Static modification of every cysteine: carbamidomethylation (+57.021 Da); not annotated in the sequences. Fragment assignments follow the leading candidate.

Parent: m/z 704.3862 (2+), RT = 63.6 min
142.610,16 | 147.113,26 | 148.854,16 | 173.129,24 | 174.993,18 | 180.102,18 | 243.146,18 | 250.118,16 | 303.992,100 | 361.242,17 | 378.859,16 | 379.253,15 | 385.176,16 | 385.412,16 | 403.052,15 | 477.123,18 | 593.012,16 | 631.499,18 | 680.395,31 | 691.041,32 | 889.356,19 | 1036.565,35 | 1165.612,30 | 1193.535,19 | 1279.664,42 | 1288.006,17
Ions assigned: 147.113 (y1 +K) | 361.242 (y3 +TL) | 680.395 (y6 +GVY) | 1036.565 (y9 +AWV) | 1165.612 (y10 +E) | 1279.664 (y11 +N) | 243.146 (b2 +KN)
Possible peptides: {"KNEAWVGVYTLK": "99%"}
Elemental formula: C66H102N16O18 | Explained intensity: 32% | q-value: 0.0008 | Protein: Mammalian ependymin-related protein 1 (epdr1, Q6DH25) | Location: 143-154 | Residues whose order the peaks leave open: A4-V6, G7-Y9, T10-L11

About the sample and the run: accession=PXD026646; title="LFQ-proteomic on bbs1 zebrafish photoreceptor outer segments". The sample originates from Danio rerio. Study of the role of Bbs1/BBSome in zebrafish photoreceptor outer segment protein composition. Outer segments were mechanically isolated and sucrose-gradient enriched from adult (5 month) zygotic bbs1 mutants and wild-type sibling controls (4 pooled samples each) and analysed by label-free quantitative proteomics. Recorded for this sample: material: photoreceptor outer segments (retina); genotype: bbs1 knockout; time: adult, 5 months; extract: sucrose gradient enriched outer segments. Digestion: trypsin. Run on Q Exactive HF, fragmented with HCD.